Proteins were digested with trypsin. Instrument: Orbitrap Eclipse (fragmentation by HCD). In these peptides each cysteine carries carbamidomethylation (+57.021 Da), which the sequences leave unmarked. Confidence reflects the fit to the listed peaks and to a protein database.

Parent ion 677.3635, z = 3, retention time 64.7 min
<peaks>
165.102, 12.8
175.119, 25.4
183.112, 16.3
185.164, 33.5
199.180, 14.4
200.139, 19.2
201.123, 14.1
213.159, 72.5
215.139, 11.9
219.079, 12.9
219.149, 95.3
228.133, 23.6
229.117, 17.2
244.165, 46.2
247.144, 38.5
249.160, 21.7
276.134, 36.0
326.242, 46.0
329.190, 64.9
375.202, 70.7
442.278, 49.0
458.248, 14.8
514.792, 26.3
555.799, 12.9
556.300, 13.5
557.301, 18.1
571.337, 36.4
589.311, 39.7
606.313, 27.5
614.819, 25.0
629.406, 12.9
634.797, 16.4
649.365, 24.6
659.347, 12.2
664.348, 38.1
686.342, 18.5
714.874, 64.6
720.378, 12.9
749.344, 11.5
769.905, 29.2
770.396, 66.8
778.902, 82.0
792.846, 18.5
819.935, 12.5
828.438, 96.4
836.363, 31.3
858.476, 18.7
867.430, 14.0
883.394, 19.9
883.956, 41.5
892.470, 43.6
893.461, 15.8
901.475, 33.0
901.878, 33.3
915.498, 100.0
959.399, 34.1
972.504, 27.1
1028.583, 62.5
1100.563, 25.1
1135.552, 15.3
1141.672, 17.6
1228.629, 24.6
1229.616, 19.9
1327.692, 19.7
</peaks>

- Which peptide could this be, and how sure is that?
  * VFQVQTVQQASKEDIPGR (very likely, 90%)

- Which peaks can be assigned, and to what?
  828.438  y15^2
219.149  a2
778.902  y14^2
375.202  b3
770.396  y14-NH3^2
329.190  y3
714.874  y13^2
442.278  y4
892.470  y16^2
883.956  y16-NH3^2
247.144  b2
664.348  y12^2
276.134  FQ internal
901.475  y8
769.905  y14-H2O^2
606.313  y11-NH3^2
972.504  y9
175.119  y1
1100.563  y10
614.819  y11^2
1228.629  y11
228.133  QV internal
1327.692  y12
200.139  QV-CO internal
686.342  y6
557.301  y5
229.117  DI internal
183.112  TV-H2O internal
201.123  TV internal
165.102  y3^2
819.935  y15-NH3^2

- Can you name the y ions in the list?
  y1, y3, y4, y5, y6, y8, y9, y10, y11, y12, y13, y14, y15 and y16.